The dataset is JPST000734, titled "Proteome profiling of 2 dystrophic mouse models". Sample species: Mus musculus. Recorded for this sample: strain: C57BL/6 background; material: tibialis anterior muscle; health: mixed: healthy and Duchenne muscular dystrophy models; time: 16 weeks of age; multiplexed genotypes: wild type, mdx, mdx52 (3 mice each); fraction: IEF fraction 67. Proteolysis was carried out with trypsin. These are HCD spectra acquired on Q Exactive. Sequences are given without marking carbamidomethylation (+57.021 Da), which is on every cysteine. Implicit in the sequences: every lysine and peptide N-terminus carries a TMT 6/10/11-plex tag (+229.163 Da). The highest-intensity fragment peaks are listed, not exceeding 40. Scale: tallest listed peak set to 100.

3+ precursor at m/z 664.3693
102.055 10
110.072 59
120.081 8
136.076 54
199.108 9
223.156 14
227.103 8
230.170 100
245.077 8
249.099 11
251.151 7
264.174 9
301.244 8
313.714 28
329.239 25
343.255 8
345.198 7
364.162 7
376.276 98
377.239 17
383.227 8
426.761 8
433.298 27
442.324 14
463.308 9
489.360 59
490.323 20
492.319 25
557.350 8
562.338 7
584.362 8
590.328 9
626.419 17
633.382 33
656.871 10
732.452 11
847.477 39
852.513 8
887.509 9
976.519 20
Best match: FLE[Methyl]VDEYPEHIK
Confidence in the match: 0.90
Next best: none in contention
Mods: methylation on E3; Calculated monoisotopic mass: 1990.0817 Da; Precursor error: +2.2 ppm; Explained intensity: 76%; Protein's organism: Mus musculus; Order not fixed by the main ion series: P8-E9
What each peak is:
ion	m/z
y1	376.276
y2	489.360
y3	626.419
y3 2+	313.714
y5	852.513
y5 2+	426.761
b1	377.239
b2	490.323
b3	633.382
b4	732.452
b5	847.477
b6	976.519
int. PE-CO	199.108
int. HI-CO	223.156
int. PE	227.103
int. DE	245.077
int. HI	251.151
int. PEH	364.162
E immonium	102.055
H immonium	110.072
F immonium	120.081
Y immonium	136.076
intact tag	230.170